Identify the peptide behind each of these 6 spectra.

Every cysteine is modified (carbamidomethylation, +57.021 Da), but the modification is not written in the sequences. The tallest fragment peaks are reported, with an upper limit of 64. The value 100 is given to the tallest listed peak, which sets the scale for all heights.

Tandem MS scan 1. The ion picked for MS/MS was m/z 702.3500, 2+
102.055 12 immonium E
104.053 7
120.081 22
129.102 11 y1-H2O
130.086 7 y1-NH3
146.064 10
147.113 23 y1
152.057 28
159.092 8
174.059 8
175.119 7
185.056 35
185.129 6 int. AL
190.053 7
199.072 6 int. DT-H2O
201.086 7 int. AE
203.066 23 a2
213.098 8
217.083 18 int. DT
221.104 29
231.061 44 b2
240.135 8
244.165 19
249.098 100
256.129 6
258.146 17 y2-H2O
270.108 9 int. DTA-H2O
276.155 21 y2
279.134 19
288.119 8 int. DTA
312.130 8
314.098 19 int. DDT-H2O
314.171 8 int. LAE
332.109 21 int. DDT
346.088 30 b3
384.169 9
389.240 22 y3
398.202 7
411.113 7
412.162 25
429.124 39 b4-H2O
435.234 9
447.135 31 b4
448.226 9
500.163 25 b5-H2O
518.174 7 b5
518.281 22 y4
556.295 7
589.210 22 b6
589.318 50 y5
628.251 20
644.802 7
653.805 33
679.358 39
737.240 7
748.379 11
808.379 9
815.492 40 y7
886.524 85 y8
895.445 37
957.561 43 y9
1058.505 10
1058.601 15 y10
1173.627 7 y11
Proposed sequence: DDDTAALLAELEK - 99%
Modifications: none | Elemental formula: C59H98N14O25 | Calculated mass: 1402.6828 Da | Intensity explained: 55% | Species: Homo sapiens

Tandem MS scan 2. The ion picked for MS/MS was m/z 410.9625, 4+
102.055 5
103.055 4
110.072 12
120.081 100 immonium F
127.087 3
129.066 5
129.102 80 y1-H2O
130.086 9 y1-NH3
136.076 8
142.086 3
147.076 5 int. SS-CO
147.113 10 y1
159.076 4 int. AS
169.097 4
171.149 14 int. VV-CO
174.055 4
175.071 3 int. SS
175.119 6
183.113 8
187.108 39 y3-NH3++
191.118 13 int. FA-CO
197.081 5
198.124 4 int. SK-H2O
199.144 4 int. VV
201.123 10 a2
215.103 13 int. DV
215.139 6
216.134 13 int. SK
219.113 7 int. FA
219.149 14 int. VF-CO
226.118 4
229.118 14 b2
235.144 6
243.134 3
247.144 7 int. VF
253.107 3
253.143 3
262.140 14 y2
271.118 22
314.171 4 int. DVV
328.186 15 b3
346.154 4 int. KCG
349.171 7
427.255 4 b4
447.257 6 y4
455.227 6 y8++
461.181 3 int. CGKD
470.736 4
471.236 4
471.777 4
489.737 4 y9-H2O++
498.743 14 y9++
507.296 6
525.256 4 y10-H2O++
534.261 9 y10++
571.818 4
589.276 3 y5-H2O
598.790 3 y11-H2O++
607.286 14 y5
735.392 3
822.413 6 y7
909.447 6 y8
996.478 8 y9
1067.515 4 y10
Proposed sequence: LDVVFASSSKCGKDK - 99%
Modifications: only the fixed ones | Elemental formula: C70H117N19O24S | Calculated mass: 1639.8240 Da | Intensity explained: 77% | Species: Homo sapiens

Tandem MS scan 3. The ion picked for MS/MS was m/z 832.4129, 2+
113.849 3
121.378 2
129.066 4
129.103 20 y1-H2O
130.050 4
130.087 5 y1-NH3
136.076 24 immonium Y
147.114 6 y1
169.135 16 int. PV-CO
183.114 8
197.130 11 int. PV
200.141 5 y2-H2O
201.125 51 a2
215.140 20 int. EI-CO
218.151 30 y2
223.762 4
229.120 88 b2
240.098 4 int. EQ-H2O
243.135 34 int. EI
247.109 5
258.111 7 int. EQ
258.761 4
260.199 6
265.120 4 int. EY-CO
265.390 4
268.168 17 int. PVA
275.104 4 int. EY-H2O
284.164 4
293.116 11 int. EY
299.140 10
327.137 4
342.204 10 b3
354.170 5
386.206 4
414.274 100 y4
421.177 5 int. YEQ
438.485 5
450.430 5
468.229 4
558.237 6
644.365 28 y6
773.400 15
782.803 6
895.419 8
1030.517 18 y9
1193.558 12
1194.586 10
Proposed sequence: VEIEYEQETEPVAK - 99%
Modifications: none | Elemental formula: C73H114N16O28 | Calculated mass: 1662.7988 Da | Intensity explained: 78% | Species: Homo sapiens

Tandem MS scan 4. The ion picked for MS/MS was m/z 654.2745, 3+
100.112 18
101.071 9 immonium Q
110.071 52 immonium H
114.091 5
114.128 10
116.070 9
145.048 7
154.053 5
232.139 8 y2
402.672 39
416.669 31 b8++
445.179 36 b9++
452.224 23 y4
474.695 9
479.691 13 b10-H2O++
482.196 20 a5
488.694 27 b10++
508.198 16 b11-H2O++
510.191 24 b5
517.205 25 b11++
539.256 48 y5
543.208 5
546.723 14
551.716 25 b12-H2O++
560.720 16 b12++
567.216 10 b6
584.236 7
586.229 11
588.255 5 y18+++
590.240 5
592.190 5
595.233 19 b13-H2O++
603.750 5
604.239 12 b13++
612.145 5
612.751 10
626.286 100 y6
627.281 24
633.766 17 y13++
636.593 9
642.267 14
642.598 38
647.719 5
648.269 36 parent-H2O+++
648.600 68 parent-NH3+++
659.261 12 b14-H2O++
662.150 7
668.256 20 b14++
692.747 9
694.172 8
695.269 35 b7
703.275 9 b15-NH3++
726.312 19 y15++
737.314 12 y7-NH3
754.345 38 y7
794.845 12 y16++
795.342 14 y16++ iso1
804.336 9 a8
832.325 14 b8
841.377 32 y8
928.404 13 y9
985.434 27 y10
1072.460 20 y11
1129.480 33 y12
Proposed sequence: (-17.03)-QSSSHGQHGSGSSQSSGYGR - 99%
Modifications: cyclisation to pyroglutamate on the N-terminus | Elemental formula: C76H113N29O33 | Calculated mass: 1959.8056 Da | Intensity explained: 77% | Species: Homo sapiens

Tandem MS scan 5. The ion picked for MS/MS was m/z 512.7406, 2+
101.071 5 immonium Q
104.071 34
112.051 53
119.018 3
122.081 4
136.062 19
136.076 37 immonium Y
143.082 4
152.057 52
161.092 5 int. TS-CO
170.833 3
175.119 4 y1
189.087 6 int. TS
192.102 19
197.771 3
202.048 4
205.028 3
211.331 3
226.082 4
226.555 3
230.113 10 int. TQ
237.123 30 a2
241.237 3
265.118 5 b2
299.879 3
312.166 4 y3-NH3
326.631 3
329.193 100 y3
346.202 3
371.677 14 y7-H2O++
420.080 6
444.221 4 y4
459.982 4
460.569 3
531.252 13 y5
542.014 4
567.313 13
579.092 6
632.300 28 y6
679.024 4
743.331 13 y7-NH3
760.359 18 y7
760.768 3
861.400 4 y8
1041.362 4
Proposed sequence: YTQTSDPGR - 99%
Modifications: none | Elemental formula: C42H65N13O17 | Calculated mass: 1023.4621 Da | Intensity explained: 53% | Species: Homo sapiens

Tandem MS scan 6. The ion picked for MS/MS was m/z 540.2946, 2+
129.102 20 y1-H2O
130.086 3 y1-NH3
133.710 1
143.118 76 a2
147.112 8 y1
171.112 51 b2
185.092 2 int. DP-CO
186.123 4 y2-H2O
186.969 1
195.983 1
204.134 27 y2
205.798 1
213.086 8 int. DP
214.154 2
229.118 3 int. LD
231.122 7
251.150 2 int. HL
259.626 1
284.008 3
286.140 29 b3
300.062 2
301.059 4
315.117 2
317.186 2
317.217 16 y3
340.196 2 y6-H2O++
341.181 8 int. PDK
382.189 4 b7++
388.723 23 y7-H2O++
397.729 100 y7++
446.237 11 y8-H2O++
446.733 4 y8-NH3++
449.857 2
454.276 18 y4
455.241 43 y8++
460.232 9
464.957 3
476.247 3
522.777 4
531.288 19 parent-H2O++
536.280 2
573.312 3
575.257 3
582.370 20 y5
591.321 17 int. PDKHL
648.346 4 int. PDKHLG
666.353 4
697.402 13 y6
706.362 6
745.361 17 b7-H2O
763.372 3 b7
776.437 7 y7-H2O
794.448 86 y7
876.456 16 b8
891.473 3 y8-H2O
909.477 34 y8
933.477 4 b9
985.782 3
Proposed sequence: GLDPDKHLGK - 99%
Modifications: none | Elemental formula: C47H78N14O15 | Calculated mass: 1078.5771 Da | Intensity explained: 91% | Species: Homo sapiens

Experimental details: Sampled organism(s): Homo sapiens. Acquired with HCD fragmentation.